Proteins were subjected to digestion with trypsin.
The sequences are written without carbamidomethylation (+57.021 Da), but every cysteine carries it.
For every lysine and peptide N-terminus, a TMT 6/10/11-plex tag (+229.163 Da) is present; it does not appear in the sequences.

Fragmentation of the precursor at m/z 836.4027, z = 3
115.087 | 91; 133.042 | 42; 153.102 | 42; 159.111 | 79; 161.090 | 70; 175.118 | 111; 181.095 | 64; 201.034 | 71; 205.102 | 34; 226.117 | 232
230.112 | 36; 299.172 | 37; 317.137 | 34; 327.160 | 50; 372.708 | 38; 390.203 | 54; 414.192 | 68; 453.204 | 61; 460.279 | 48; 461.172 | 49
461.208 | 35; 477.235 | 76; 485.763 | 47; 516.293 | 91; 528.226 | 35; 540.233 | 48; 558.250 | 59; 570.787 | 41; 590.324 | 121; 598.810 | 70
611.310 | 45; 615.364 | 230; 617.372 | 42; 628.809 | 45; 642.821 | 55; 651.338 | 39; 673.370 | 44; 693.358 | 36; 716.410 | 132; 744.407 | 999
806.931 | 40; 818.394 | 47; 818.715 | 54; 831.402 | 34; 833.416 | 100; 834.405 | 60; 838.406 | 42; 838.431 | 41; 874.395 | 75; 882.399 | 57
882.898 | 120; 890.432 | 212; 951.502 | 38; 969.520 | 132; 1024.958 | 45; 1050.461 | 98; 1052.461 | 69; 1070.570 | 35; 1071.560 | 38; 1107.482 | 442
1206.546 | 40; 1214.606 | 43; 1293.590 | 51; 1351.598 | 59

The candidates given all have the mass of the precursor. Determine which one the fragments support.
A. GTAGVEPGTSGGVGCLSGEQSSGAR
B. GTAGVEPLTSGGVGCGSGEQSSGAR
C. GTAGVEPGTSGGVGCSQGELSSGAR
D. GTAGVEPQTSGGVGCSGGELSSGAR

Answer: D (GTAGVEPQTSGGVGCSGGELSSGAR).

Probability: 99%
Peak identities: 744.407 b6; 615.364 b5; 716.410 a6; 969.520 b8; 590.324 y6; 882.898 y19²⁺+i; 175.118 y1; 833.416 y9; 516.293 b4; 477.235 y5; 882.399 y19²⁺; 390.203 y4; 1293.590 y14; 1024.958 y22²⁺; 1214.606 b11; 133.042 imm(C(cam)); 951.502 b8-H2O; 230.112 int(TAG); 1070.570 b9